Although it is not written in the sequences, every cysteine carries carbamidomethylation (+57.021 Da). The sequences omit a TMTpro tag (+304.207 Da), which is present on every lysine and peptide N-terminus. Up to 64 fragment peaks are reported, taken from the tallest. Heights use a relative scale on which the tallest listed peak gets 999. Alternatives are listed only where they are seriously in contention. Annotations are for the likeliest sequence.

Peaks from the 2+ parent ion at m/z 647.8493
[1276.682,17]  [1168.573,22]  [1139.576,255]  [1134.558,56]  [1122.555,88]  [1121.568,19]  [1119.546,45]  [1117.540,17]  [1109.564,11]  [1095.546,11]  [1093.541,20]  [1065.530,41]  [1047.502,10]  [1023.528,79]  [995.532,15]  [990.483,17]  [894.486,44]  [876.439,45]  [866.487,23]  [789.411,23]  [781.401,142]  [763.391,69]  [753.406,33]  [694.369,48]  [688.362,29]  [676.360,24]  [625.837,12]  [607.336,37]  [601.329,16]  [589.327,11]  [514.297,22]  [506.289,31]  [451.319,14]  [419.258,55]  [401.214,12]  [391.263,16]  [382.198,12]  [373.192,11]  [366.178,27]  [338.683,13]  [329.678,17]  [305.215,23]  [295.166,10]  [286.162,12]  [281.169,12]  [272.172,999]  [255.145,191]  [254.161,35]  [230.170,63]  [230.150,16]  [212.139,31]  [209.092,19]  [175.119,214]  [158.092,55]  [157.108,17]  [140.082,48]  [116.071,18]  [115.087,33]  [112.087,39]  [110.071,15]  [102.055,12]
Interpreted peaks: 102.055 immonium E, 112.087 immonium R-NH3, 157.108 y1-H2O, 158.092 y1-NH3, 175.119 y1, 254.161 y2-H2O, 255.145 y2-NH3, 272.172 y2, 305.215 cleaved tag, 391.263 a1, 401.214 y3, 419.258 b1, 506.289 b2, 514.297 y4, 589.327 b3-H2O, 601.329 y5, 607.336 b3, 676.360 b4-H2O, 688.362 y6, 694.369 b4, 753.406 a5, 763.391 b5-H2O, 781.401 b5, 789.411 y7, 866.487 a6, 876.439 y8, 894.486 b6, 995.532 a7, 1023.528 b7
Putative peptide: NSTSSIEPR [high, 99%]
PTMs: only the fixed ones | Calculated mass: 1293.6849 Da | Precursor mass error: -0.7 ppm | Cleavages seen: 8 of 8 | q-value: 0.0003 | Precursor neutral mass: 1293.684 Da | Stretches of unproven order: none

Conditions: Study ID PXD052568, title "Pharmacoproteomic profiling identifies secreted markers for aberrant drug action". The biological source of the sample is Homo sapiens. Experimental condition: strain: HepaRG. Digested with trypsin.